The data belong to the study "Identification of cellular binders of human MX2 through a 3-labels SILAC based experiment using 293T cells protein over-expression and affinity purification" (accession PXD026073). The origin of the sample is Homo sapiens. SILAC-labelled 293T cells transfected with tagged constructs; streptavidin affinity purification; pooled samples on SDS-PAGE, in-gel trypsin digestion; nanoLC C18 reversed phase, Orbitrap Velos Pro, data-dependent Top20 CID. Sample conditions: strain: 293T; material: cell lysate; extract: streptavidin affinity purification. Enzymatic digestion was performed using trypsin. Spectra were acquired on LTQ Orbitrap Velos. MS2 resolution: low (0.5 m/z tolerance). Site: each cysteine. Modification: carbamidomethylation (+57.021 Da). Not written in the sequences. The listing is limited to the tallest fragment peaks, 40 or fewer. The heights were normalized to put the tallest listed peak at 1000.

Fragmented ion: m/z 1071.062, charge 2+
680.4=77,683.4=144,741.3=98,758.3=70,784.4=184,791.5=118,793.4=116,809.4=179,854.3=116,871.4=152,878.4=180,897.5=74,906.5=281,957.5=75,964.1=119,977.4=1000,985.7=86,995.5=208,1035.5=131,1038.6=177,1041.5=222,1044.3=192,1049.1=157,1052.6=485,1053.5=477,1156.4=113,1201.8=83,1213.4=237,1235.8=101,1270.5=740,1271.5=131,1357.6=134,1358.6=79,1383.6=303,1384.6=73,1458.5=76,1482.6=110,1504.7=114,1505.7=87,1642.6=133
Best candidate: GITNLCVIGGDGSLTGANLFR(+6.02) (weak); else GITNLCVIGGDGSLTGANIFR(+6.02) (weak)
The I/L forms fit the peaks equally well.
Matched peaks for the first candidate:
y6	683.4
b7-NH3	741.3
b7	758.3
y7	784.4
b8-NH3	854.3
b8	871.4
y17 2+	878.4
y8	897.5
a10	957.5
y10	1041.5
y11	1156.4
y12	1213.4
y13	1270.5
y13 13C	1271.5
b14	1357.6
b14 13C	1358.6
y14	1383.6
y14 13C	1384.6
b15	1458.5
y15	1482.6
y16	1642.6